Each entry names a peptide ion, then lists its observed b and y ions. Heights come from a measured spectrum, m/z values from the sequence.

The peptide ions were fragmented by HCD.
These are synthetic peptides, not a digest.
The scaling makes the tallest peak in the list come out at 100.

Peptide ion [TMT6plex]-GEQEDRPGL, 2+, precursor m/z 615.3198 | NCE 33
286.176 49 y3
416.234 15 b2
442.277 52 y4
472.228 4 y8++
472.735 100 b6++
544.293 9 b3
549.773 5 b8++
557.304 31 y5
673.335 30 b4
788.362 54 b5
814.405 14 y7
944.464 4 b6

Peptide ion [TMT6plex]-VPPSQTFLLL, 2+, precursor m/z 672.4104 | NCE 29
245.186 67 y2
329.239 61 b1
358.270 11 y3
610.376 11 b4
738.435 39 b5
821.477 94 y7
839.482 78 b6
986.551 100 b7
1015.582 17 y9
1099.635 89 b8

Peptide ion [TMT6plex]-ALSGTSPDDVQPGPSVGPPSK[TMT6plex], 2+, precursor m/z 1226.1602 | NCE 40
301.207 40 b1
376.276 19 y1
414.291 32 b2
463.308 5 y2
501.323 24 b3
558.345 17 b4
560.361 25 y3
576.335 2 y10++
657.413 85 y4
659.393 32 b5
714.435 100 y5
746.425 36 b6
813.503 14 y6
900.535 4 y7
958.504 22 b8
997.588 21 y8
1054.609 11 y9
1073.531 74 b9
1151.662 51 y10
1172.600 22 b10
1300.658 27 b11
1378.789 1 y12
1454.732 2 b13
1493.816 1 y13
1638.817 1 b15

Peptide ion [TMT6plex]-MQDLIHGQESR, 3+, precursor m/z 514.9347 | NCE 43
175.119 11 y1
262.151 19 y2
357.170 13 y6++
361.211 13 b1
391.194 2 y3
489.269 11 b2
519.252 4 y4
576.274 39 y5
604.296 100 b3
713.333 17 y6
717.380 22 b4
826.417 3 y7
830.464 5 b5

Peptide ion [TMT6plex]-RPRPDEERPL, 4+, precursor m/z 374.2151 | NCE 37
193.639 16 b1++
213.813 4 b3+++
229.155 42 y2
242.166 2 b2++
246.164 2 b4+++
284.506 100 b5+++
320.216 3 b3++
327.521 11 b6+++
368.743 13 b4++
370.535 16 b7+++
385.256 19 y3
386.271 6 b1
422.569 2 b8+++
426.256 21 b5++
428.214 10 y7++
483.324 3 b2
490.777 5 b6++
514.298 24 y4
554.791 25 y9++
555.299 30 b7++
643.341 20 y5
758.368 7 y6
855.421 7 y7

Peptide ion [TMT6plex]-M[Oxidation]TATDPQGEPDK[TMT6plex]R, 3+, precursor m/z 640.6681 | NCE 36
175.119 3 y1
266.692 23 y2++
372.732 9 y4++
377.206 1 b1
465.764 1 y6++
529.793 1 y7++
532.377 7 y2
578.320 100 y8++
635.833 1 y9++
721.875 8 y11++
744.457 3 y4
765.365 14 b5
772.399 3 y12++
930.521 2 y6
1155.632 2 y8

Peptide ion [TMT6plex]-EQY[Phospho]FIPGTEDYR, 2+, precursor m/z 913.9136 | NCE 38
175.119 23 y1
338.182 100 y2
359.213 23 b1
453.209 6 y3
487.271 12 b2
582.252 2 y4
683.299 3 y5
730.301 16 b3
740.321 2 y6
837.374 30 y7
877.369 30 b4
950.458 3 y8
990.453 24 b5
1097.526 3 y9
1489.645 3 b10
1652.708 2 b11

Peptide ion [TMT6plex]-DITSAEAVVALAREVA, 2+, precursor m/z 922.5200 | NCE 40
345.197 100 b1
458.281 27 b2
474.267 10 y4
545.304 5 y5
559.329 19 b3
646.361 14 b4
658.388 4 y6
717.398 15 b5
729.425 10 y7
763.941 7 b13++
828.494 11 y8
846.441 33 b6
917.478 43 b7
927.562 9 y9
998.599 22 y10
1016.546 26 b8
1115.615 9 b9
1127.642 10 y11
1186.652 11 b10
1198.679 9 y12
1285.711 15 y13
1386.759 16 y14
1499.843 20 y15

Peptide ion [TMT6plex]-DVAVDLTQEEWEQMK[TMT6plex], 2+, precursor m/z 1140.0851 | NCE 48
345.197 100 b1
376.276 13 y1
444.266 44 b2
507.316 6 y2
515.303 40 b3
614.371 10 b4
635.375 3 y3
729.398 32 b5
764.417 2 y4
842.482 4 b6
943.530 1 b7

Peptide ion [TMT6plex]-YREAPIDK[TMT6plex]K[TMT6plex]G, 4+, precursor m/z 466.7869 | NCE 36
275.171 24 b2++
339.692 28 b3++
372.578 19 y6+++
375.211 19 b4++
393.234 9 b1
395.781 49 y3++
423.737 5 b5++
433.297 9 y2
453.295 54 y4++
477.950 3 b8+++
480.279 5 b6++
491.305 2 y9+++
509.837 35 y5++
537.793 43 b7++
549.335 1 b2
558.363 100 y6++
593.882 21 y7++
658.403 7 y8++
1074.578 3 b7